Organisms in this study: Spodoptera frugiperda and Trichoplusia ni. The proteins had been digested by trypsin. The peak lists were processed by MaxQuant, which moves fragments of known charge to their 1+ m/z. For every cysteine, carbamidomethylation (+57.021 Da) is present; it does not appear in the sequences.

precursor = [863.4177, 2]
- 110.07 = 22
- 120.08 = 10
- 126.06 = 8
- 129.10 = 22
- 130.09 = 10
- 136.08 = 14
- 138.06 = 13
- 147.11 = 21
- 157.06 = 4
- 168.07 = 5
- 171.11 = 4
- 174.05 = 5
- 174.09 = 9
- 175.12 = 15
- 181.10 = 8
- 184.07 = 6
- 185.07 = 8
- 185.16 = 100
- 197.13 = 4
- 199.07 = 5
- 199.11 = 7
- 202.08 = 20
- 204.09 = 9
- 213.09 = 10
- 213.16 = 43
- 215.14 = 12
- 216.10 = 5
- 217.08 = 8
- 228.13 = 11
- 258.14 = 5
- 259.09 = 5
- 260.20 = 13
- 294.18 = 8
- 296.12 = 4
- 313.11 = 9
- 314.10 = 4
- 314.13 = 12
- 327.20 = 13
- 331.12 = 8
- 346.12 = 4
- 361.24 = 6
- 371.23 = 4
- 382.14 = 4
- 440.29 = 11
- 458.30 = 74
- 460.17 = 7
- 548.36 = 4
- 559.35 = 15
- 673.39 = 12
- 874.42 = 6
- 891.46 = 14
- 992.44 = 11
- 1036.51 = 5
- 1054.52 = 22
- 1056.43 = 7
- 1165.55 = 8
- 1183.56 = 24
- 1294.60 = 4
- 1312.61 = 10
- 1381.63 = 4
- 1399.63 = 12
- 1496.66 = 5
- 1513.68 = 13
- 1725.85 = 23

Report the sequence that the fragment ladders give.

The uncharged mass of the precursor at m/z 863.4177 (2+) is 1724.821 Da.

Reading the y ions from the C-terminus, with water plus a proton (19.018) as the start:
y1 147.11: +128.09 = K
y2 260.20: +113.09 = L/I
y3 361.24: +101.04 = T
y4 458.30: +97.06 = P
y5 559.35: +101.05 = T
y6 673.39: +114.04 = N
y 891.46: +218.07 = perhaps A + M(+15.99), or M + S (order unknown)
y 1054.52: +163.06 = Y
y 1183.56: +129.04 = E
y 1312.61: +129.05 = E
y 1399.63: +87.02 = S
y 1513.68: +114.05 = N
End of the y ladder to MH+: 212.15 = perhaps L/I + V (order unknown)

Here is the b series, read from the N-terminus and starting from a proton (1.007):
b2 213.16: +212.15 = perhaps L/I + V (order unknown)
b3 327.20: +114.04 = N

That gives <212.15>NSEEY<218.07>NTPTLK; these steps do not settle the rest. L is written for L/I.

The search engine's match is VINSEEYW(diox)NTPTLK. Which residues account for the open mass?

The gap of 212.15 is VI, calculated 212.152.
The gap of 218.07 is W(diox), calculated 218.069.
The peptide's calculated mass is 1724.826 Da.

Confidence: very likely, 90%
Identified fragments:
m/z 129.10: y1-H2O
m/z 130.09: y1-NH3
m/z 136.08: imm Y
m/z 147.11: y1
m/z 171.11: int(TP-CO)
m/z 174.09: int(NS-CO)
m/z 181.10: int(TP-H2O)
m/z 184.07: int(NS-H2O)
m/z 185.16: a2
m/z 197.13: int(TL-H2O)
m/z 199.07: int(SE-H2O)
m/z 199.11: int(TP)
m/z 202.08: int(NS)
m/z 213.16: b2
m/z 215.14: int(TL)
m/z 216.10: int(NT)
m/z 217.08: int(SE)
m/z 228.13: int(IN)
m/z 259.09: int(EE)
m/z 260.20: y2
m/z 313.11: int(NSE-H2O)
m/z 327.20: b3
m/z 331.12: int(NSE)
m/z 346.12: int(SEE)
m/z 361.24: y3
m/z 382.14: int(YW(diox))
m/z 440.29: y4-H2O
m/z 458.30: y4
m/z 460.17: int(NSEE)
m/z 559.35: y5
m/z 673.39: y6
m/z 874.42: y7-NH3
m/z 891.46: y7
m/z 1036.51: y8-H2O
m/z 1054.52: y8
m/z 1165.55: y9-H2O
m/z 1183.56: y9
m/z 1294.60: y10-H2O
m/z 1312.61: y10
m/z 1381.63: y11-H2O
m/z 1399.63: y11
m/z 1496.66: y12-NH3
m/z 1513.68: y12